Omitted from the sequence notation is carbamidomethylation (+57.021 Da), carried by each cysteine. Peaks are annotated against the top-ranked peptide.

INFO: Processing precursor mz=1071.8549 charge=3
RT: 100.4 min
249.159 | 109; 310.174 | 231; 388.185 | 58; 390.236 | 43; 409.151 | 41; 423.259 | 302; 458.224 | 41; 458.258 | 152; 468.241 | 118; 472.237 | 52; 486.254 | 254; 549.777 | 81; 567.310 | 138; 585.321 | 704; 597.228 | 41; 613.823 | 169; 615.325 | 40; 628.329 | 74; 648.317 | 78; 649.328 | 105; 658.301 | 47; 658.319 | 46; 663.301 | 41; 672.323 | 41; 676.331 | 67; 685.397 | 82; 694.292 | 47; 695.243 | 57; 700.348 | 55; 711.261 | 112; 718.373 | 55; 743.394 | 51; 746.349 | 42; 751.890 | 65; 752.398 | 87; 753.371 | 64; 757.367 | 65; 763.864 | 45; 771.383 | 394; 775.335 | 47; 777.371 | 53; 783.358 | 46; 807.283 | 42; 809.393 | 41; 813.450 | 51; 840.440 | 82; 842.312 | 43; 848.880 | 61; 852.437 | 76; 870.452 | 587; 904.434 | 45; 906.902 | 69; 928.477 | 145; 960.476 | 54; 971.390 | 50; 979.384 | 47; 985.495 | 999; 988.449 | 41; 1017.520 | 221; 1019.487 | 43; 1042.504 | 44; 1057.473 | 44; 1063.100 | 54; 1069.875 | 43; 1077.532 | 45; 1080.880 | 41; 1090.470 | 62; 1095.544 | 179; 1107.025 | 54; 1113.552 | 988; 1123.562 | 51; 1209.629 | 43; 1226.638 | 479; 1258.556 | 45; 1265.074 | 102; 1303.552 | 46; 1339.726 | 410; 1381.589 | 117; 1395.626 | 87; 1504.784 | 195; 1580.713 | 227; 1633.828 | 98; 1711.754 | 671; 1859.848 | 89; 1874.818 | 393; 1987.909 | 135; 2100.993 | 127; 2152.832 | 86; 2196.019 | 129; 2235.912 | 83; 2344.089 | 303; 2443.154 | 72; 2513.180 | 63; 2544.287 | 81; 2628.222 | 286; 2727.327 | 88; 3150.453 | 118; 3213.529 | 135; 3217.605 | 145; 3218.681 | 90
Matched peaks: y_2 +YK = 310.174 | y_3 +I = 423.259 | y_5 +VY = 685.397 | y_6 +Q = 813.450 | y_7 +D = 928.477 | y_8 +G = 985.495 | y_9 +Q = 1113.552 | y_10 +I = 1226.638 | y_10²⁺ = 613.823 | y_11 +I = 1339.726 | y_12²⁺ +Y = 751.890 | y_13 +M = 1633.828 | y_19 = 2344.089 | y_20 +V = 2443.154 | b_5 = 486.254 | b_6 +V = 585.321 | b_7 +D = 700.348 | b_8 +A = 771.383 | b_9 +V = 870.452 | b_10 +F = 1017.520 | b_15 = 1580.713 | b_16 +M = 1711.754 | b_17 +Y = 1874.818 | b_18 +I = 1987.909 | b_19 +I = 2100.993 | b_24 = 2628.222 | y_9-H2O = 1095.544 | b_5-H2O = 468.241 | b_6-H2O = 567.310 | b_8-H2O = 753.371 | b_9-H2O = 852.437 | a_5 = 458.258 | a_8 = 743.394 | p = 3213.529 | internal YII = 390.236 | internal NMY = 409.151 | y_12²⁺ isotope = 752.398
Best match: EISGVVDAVFNYGDNMYIIQGDQVYIYK
Match confidence: 0.99
Also possible: n/a
Modifications: none
Elemental formula: C147H217N33O46S
Error: +1.6 ppm
Cleavages seen: 18 of 27
Precursor neutral mass: 3212.543 Da

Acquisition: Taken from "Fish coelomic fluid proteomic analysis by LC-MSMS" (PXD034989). Proteins were cut into peptides with trypsin. Spectra from timsTOF Pro.